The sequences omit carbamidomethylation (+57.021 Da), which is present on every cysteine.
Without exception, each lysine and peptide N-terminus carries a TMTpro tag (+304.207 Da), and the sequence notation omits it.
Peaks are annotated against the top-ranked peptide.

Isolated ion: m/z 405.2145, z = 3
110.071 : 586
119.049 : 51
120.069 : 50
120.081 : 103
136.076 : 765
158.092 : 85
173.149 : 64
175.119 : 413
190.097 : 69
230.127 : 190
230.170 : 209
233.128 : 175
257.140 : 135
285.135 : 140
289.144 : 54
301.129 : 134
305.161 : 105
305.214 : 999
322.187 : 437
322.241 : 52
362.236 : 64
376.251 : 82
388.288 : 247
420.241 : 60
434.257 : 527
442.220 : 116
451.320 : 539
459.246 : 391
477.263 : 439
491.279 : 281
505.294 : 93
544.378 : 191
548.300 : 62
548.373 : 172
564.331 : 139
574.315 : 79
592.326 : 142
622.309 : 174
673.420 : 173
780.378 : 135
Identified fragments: 175.119 -> y1 +R, 322.187 -> y2 +F, 459.246 -> y3 +H, 230.127 -> y3(2+), 622.309 -> y4 +Y, 780.378 -> y6 +GT, 434.257 -> b1 +E, 491.279 -> b2 +G, 592.326 -> b3 +T, 158.092 -> y1-17, 305.161 -> y2-17, 442.220 -> y3-17, 574.315 -> b3-18, 564.331 -> a3, 257.140 -> internal HF-28, 285.135 -> internal HF, 301.129 -> internal YH, 110.071 -> immonium H, 120.081 -> immonium F, 136.076 -> immonium Y, 305.214 -> tag ion
Peptide call: EGTYHFR (secure)
Modifications: only the fixed ones
Theoretical neutral mass: 1212.6212 Da
Precursor error: +0.4 ppm
Matched intensity: 68%
Backbone bonds with an ion: 6 of 6
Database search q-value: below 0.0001

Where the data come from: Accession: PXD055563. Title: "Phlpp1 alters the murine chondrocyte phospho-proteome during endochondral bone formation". The sample was prepared from Mus musculus. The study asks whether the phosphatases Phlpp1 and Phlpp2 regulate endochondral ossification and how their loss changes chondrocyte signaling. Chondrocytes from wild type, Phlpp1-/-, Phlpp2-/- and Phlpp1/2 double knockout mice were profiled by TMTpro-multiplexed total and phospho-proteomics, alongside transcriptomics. The sample: material: chondrocytes; extract: total protein (unenriched); fraction: 09. Protease used: trypsin. What were the spectra measured on? Orbitrap Fusion Lumos.